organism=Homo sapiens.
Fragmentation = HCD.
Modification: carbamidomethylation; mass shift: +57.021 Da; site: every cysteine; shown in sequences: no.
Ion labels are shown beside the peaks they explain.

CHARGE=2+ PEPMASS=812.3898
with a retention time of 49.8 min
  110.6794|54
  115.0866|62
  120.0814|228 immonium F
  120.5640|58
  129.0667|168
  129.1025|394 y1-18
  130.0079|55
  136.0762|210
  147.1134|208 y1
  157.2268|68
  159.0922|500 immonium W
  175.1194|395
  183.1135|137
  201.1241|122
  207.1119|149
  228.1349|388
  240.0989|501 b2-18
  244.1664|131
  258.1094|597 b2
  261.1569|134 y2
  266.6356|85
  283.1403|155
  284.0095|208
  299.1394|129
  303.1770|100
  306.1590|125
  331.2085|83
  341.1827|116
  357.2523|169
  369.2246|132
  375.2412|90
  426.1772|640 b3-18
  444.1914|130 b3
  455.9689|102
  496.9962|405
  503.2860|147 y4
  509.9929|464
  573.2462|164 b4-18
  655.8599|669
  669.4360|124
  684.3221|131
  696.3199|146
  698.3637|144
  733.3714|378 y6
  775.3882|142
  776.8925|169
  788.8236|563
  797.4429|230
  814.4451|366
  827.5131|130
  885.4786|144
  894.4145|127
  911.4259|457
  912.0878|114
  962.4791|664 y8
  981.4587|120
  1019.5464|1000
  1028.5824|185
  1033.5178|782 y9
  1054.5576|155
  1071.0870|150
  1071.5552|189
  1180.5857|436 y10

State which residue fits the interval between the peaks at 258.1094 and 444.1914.
The difference is 186.0820, which corresponds to tryptophan (W), residue mass 186.0793.

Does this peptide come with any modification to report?
No reportable modification.

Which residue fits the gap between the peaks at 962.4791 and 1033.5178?
Observed difference: 71.0387. Matching residue: alanine (A). Residue mass: 71.0371.

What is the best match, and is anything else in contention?
EQWFATQTEELNK
Reliability: 99%

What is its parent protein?
Keratin, type I cuticular Ha4 (KRT34, O76011), residues 244 to 256 (not unique: other genes encoding it, 2).

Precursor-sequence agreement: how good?
That is an error of +4.6 ppm, since the calculated m/z is 812.3861.